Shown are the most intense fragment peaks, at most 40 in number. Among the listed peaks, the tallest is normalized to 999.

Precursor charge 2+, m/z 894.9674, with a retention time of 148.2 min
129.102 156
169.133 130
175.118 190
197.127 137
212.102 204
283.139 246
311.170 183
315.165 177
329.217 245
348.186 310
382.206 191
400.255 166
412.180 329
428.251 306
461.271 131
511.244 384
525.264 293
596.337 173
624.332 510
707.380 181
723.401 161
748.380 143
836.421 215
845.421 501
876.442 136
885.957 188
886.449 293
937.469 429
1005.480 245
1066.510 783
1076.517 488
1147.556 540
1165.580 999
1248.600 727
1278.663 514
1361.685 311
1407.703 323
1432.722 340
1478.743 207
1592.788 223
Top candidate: VPNAEIVETENGYVVR - probable
Elemental formula: C78H125N21O27
Monoisotopic mass: 1787.9054 Da
Bonds covered: 11 of 15
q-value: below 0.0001
Observed mass: 1787.920 Da
Fragment ions: 175.118 [y1], 707.380 [y6], 836.421 [y7], 937.469 [y8], 1066.510 [y9], 1165.580 [y10], 1278.663 [y11], 1407.703 [y12], 1478.743 [y13], 1592.788 [y14], 845.421 [y15++], 197.127 [b2], 311.170 [b3], 382.206 [b4], 511.244 [b5], 624.332 [b6], 723.401 [b7], 169.133 [a2], 596.337 [a6], 885.957 [precursor-H2O++], 886.449 [precursor-NH3++], 212.102 [PN internal], 283.139 [PNA internal], 412.180 [PNAE internal], 525.264 [PNAEI internal]

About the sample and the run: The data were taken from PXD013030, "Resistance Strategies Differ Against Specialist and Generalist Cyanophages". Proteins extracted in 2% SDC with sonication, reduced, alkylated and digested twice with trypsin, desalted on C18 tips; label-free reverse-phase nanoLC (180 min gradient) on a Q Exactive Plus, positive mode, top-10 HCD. Experimental condition: organism: Synechococcus; treatment: cyanophage infection. Proteolysis: trypsin. Note that fragmentation was by HCD.